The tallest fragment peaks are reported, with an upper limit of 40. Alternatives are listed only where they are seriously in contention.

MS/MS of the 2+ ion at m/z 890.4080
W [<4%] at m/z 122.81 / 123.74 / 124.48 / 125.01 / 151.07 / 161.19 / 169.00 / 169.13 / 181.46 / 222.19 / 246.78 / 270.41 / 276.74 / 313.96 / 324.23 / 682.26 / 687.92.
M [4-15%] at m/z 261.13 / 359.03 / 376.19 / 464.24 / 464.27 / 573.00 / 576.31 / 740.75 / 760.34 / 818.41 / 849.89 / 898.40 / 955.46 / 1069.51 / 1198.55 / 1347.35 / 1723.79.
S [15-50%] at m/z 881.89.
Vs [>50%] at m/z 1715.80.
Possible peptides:
  M[+15.9949]LSYAENHNQSISGGR, probability 0.90
PTMs: oxidation on M1
Theoretical neutral mass: 1778.8006 Da
Bond coverage: 7 of 15
Measured neutral mass: 1778.801 Da
Order not shown by the fragments: M1-L2, S3-A5, N9-Q10, S11-I12, S13-R16
Assignments: 261.13 (b2); 376.19 (y4); 576.31 (y6); 760.34 (y14^2+); 818.41 (y8); 881.89 (parent-NH3^2+); 898.40 (b8-CH4SO); 955.46 (y9); 1069.51 (y10); 1198.55 (y11)

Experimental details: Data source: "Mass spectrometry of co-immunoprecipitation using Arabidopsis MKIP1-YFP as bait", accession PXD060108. Sample from Arabidopsis thaliana. Sample details: strain: Col-0; extract: anti-YFP co-immunoprecipitate. Protein digestion was performed with trypsin. Instrument for these spectra: Q Exactive. Where isotope peaks gave a fragment's charge, it was converted to its singly charged m/z.